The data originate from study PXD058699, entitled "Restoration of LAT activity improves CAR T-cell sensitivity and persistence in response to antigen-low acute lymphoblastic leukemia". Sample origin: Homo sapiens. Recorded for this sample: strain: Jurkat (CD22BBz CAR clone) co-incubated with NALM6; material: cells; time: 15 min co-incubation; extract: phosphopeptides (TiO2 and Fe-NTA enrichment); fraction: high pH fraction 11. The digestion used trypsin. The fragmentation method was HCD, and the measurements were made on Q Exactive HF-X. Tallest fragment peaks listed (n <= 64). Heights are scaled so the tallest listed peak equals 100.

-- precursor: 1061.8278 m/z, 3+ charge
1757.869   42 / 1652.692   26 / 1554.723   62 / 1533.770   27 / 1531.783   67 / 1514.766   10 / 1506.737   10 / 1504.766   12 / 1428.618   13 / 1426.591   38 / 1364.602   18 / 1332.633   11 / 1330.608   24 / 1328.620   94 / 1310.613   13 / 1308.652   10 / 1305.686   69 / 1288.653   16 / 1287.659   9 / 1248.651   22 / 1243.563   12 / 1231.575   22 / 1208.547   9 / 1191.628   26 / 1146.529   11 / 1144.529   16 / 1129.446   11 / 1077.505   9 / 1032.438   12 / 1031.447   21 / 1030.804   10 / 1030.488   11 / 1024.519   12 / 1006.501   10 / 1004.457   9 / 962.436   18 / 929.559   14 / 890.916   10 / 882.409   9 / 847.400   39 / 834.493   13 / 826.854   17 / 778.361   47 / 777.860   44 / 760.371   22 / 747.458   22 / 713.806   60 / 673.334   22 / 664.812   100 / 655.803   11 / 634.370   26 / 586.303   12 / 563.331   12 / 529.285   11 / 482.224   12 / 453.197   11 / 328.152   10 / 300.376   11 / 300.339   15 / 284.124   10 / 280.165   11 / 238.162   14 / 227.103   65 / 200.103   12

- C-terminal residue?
  The residue is arginine (R).

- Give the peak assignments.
  238.162,y2 +GR[Label:13C(6)]
529.285,y5 +GSF
586.303,y6 +G
673.334,y7 +S
760.371,y8 +S
847.400,y9 +S
962.436,y10 +D
1129.446,y11 +S[Phospho]
1426.591,y14 +PSL
713.806,y14^2+
1652.692,y16 +PE
826.854,y16^2+
200.103,b2 +AQ
563.331,b5 +LLH
634.370,b6 +A
747.458,b7 +L
834.493,b8 +S
1191.628,b11 +LDE
1248.651,b12 +G
1305.686,b13 +G
1531.783,b15 +PE
1757.869,b17 +PE
1031.447,y11-H3PO4
1144.529,y12-H3PO4
1231.575,y13-H3PO4
1328.620,y14-H3PO4
664.812,y14-H3PO4^2+
1554.723,y16-H3PO4
777.860,y16-H3PO4^2+
890.916,y18-H3PO4^2+
1330.608,y27-H3PO4^2+
929.559,b9-H2O
1287.659,b13-H2O
1288.653,b13-NH3
1514.766,b15-NH3
227.103,int PE
284.124,int GPE
453.197,int PEPE
778.361,y16-H3PO4^2+ isotope

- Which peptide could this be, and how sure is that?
  #1 AQLLHALSLDEGGPEPEPSLS[Phospho]DSSSGGSFGR[Label:13C(6)] 0.99

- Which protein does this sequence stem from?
  NEDD4-binding protein 3 (N4BP3, O15049), residues 169 to 199.

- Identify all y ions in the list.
  y2, y5, y6, y7, y8, y9, y10, y11, y14 and y16.

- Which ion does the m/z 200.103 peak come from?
  m/z 200.103 represents b2, namely the first 2 residues (AQ), charge 1+.

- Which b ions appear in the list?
  b2, b5, b6, b7, b8, b11, b12, b13, b15 and b17.